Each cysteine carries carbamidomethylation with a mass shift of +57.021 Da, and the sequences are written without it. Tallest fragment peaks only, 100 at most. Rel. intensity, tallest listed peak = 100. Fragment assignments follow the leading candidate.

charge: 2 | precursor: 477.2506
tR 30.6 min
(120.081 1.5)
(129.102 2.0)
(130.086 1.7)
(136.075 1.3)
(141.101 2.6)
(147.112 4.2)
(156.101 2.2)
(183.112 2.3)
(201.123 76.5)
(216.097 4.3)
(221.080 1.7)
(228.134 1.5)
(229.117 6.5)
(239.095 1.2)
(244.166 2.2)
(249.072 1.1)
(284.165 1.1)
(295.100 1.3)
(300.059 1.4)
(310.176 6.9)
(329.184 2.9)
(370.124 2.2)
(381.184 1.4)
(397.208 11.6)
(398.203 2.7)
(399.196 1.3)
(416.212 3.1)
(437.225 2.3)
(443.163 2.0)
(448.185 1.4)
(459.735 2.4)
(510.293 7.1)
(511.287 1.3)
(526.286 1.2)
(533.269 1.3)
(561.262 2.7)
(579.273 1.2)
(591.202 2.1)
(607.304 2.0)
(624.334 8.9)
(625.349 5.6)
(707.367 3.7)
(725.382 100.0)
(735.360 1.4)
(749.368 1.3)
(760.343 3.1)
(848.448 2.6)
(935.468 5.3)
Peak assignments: y6 725.38, a2 201.12, y3 397.21, y5 624.33, y4 510.29, y2 310.18, b2 229.12, TN internal 216.10, y1 147.11, y6-H2O 707.37, TNLS internal 416.21, ITN internal 329.18, y5-NH3 607.30, y1-H2O 129.10, y1-NH3 130.09, NL internal 228.13, Imm-Y 136.08
Suggested sequence: DITNLSYK (0.99)
Chemical formula: C42H68N10O15
Explained intensity: 79%
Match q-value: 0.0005
From protein: Heat shock 70 kDa protein cognate 5 (Hsc70-5, P29845)
Organism: Drosophila melanogaster
Measured neutral mass: 952.487 Da
Order not shown by the fragments: D1-I2

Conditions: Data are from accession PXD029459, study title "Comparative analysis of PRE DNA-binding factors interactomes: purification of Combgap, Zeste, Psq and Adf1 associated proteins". Origin (species): Drosophila melanogaster. Sample conditions: strain: S2 cells; material: nuclear extract; extract: immunoprecipitation eluate. Proteolysis was carried out with trypsin. Mass spectrometer: Orbitrap Fusion Lumos.